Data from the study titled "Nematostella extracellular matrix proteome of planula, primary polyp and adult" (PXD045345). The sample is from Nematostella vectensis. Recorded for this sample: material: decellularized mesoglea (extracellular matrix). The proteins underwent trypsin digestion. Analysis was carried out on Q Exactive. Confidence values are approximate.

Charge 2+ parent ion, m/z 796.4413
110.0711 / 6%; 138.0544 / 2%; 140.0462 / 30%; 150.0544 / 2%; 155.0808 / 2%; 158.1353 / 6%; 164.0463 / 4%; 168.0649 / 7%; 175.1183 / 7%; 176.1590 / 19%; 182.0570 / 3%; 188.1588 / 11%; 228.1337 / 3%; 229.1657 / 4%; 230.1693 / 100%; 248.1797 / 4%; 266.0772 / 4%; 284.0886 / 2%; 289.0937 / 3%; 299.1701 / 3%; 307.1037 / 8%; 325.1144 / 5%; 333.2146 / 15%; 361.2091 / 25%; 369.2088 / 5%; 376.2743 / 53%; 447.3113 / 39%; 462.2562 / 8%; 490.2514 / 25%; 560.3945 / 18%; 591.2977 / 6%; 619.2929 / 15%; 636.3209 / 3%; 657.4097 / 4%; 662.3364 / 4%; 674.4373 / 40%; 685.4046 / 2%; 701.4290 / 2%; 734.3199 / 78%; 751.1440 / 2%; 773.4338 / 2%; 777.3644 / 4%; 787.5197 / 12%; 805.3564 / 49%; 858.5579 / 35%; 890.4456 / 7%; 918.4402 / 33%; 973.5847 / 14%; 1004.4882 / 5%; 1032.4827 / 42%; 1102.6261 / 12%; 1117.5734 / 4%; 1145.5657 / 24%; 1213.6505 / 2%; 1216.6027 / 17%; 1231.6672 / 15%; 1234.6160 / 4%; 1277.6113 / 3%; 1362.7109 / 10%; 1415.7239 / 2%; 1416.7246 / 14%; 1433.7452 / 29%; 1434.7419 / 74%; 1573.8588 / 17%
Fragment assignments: 230.17 -> whole tag, 734.32 -> b4, 376.27 -> y1, 805.36 -> b5, 1032.48 -> b7, 674.44 -> y4, 447.31 -> y2, 858.56 -> y6, 918.44 -> b6, 361.21 -> b1, 490.25 -> b2, 1145.57 -> b8, 560.39 -> y3, 1216.60 -> b9, 333.21 -> a1, 619.29 -> b3, 1231.67 -> y9, 973.58 -> y7, 787.52 -> y5, 1102.63 -> y8, 462.26 -> a2, 890.45 -> a6, 591.30 -> a3, 1004.49 -> a7, 1117.57 -> a8, 657.41 -> y4-NH3, 777.36 -> a5, 228.13 -> int. IN, 299.17 -> int. AIN, 1213.65 -> y9-H2O
Best hit: (+229.16)-MEEDAINLAK(+229.16), very strong, 99%
PTMs: a TMT 6/10/11-plex tag on the N-terminus and a TMT 6/10/11-plex tag on K10
Formula: C63[13C]8H120N14[15N]2O22S
Share of listed intensity explained: 70%
Bond coverage: 9 of 9
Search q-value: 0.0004
Observed mass: 1590.868 Da
Residues whose order the peaks leave open: none